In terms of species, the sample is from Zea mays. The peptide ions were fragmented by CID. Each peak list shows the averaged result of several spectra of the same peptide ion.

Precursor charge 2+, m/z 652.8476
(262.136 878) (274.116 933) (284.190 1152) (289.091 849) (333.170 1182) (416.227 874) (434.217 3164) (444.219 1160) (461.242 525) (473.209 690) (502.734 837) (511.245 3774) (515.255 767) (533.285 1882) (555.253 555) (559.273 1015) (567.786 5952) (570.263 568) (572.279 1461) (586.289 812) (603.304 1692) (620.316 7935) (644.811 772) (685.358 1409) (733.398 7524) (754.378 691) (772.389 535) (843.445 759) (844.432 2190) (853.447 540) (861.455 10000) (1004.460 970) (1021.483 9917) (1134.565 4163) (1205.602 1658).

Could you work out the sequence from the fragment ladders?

The precursor ion at m/z 652.8476 carries charge 2+, so its neutral mass is 1303.681 Da.

In the y series, reading runs from the C-terminus and begins at water plus a proton (19.018):
y2 262.136: +243.118 = a gap that could be D + K, or G + W, or R + S
y3 333.170: +71.034 = A
y4 434.217: +101.047 = T
y5 533.285: +99.068 = V
y6 620.316: +87.031 = S
y7 733.398: +113.082 = L/I
y8 861.455: +128.057 = Q
y ion 1021.483: +160.028 = a gap that could be C + G
y ion 1134.565: +113.082 = L/I
y ion 1205.602: +71.037 = A
Going from the last y ion to the whole peptide (MH+): 99.09 = V

Here is the b series, read from the N-terminus and starting from a proton (1.007):
b ion 284.190: +283.183 = a gap, not read here
b ion 444.219: +160.029 = a gap that could be C + G
b ion 572.279: +128.060 = Q
b ion 685.358: +113.079 = L/I
b ion 772.389: +87.031 = S

Partial sequence: VAL<gap 160.029>QLSVTA<gap 243.118>. Read L as L or I.

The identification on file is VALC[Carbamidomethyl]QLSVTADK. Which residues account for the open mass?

C[Carbamidomethyl] accounts for the 160.029 gap (calc. 160.031).
DK accounts for the 243.118 gap (calc. 243.122).
Total: 1303.681 Da calculated, 1303.681 Da from the precursor.

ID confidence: 0.99
What each peak is:
262.136	y2
333.170	y3
434.217	y4
533.285	y5
620.316	y6
733.398	y7
861.455	y8
1021.483	y9
511.245	y9++
1134.565	y10
567.786	y10++
1205.602	y11
603.304	y11++
284.190	b3
444.219	b4
572.279	b5
685.358	b6
772.389	b7
843.445	y8-H2O
844.432	y8-NH3
1004.460	y9-NH3
502.734	y9-NH3++
559.273	y10-NH3++
555.253	b5-NH3
754.378	b7-H2O
853.447	b8-H2O
416.227	a4
274.116	int. LC[Carbamidomethyl]
289.091	int. C[Carbamidomethyl]Q
473.209	int. ALC[Carbamidomethyl]Q
515.255	int. LC[Carbamidomethyl]QL